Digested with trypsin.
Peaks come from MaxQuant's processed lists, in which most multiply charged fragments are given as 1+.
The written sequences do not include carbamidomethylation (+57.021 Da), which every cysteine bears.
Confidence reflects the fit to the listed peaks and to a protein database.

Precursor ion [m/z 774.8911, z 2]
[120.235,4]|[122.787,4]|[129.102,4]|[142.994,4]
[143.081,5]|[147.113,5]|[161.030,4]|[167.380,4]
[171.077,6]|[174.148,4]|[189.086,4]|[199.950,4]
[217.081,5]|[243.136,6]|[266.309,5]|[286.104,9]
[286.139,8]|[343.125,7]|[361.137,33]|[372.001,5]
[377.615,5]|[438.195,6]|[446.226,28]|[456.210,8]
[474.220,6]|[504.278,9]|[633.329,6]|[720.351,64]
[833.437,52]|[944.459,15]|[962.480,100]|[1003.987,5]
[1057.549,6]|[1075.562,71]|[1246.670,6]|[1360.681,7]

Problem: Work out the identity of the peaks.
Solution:
129.102 y1-H2O
147.113 y1
171.077 b2-H2O
189.086 b2
217.081 int(TN[+0.9840])
243.136 int(LE)
286.104 b3-H2O
286.139 int(N[+0.9840]GL)
343.125 b4-H2O
361.137 b4
446.226 a5
456.210 b5-H2O
474.220 b5
504.278 y4
633.329 y5
720.351 y6
833.437 y7
944.459 y8-H2O
962.480 y8
1057.549 y9-H2O
1075.562 y9
1360.681 y12

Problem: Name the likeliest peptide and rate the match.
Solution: STN[+0.9840]GLLEISEDNKK (confidence 0.95)

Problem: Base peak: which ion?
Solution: That's y8 at m/z 962.480, in other words the last 8 residues (EISEDNKK), charge 1+.

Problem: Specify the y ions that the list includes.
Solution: y1, y4, y5, y6, y7, y8, y9 and y12.

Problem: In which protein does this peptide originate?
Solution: La protein homolog (LOC113506909, A0A7E5WXI8, Trichoplusia ni), residues 89 to 102.